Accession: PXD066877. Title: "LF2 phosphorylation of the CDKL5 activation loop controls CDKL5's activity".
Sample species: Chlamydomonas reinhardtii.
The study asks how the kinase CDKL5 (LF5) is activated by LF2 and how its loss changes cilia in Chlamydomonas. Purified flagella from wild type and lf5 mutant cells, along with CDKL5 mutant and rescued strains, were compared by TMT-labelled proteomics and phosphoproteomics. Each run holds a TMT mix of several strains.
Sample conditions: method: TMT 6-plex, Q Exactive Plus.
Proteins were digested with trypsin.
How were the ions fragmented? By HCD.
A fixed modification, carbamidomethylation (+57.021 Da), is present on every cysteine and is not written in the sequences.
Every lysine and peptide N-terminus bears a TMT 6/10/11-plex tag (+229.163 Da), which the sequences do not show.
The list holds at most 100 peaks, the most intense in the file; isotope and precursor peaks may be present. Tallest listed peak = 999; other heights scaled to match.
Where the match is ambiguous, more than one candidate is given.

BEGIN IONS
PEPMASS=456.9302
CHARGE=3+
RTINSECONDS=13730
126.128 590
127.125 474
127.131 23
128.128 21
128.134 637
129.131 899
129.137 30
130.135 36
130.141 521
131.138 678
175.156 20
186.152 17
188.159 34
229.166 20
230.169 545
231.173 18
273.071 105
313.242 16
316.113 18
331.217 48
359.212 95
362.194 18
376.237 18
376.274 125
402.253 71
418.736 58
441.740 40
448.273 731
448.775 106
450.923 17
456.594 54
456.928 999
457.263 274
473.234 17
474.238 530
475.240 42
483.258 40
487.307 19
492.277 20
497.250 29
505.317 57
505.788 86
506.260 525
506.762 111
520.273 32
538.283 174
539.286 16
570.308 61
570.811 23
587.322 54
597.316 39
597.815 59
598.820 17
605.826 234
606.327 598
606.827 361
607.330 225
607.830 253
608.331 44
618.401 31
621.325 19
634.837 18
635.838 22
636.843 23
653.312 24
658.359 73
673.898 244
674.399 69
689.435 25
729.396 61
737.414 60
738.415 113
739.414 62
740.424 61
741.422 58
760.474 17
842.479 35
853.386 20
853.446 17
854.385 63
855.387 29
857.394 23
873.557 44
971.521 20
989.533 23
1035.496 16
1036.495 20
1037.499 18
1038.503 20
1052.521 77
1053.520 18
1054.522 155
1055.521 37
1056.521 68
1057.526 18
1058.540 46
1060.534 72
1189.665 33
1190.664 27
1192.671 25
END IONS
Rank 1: EDLAALEK + a sodium ion in place of a proton (+21.982 Da) (site open) (confidence 90%)
Measured neutral mass: 1367.769 Da
Fragment annotation: 126.128 is reporter; 127.125 is reporter; 127.131 is reporter; 128.128 is reporter; 128.134 is reporter; 129.131 is reporter; 129.137 is reporter; 130.135 is reporter; 130.141 is reporter; 131.138 is reporter; 230.169 is intact tag; 231.173 is intact tag M+1; 331.217 is a1; 359.212 is b1; 376.274 is y1; 448.273 is y6^2; 448.775 is y6^2 M+1; 450.923 is parent-H2O^3; 456.928 is parent^3; 457.263 is parent^3 M+1; 474.238 is b2; 475.240 is b2 M+1; 505.788 is y7^2; 587.322 is b3; 658.359 is b4; 729.396 is b5; 842.479 is b6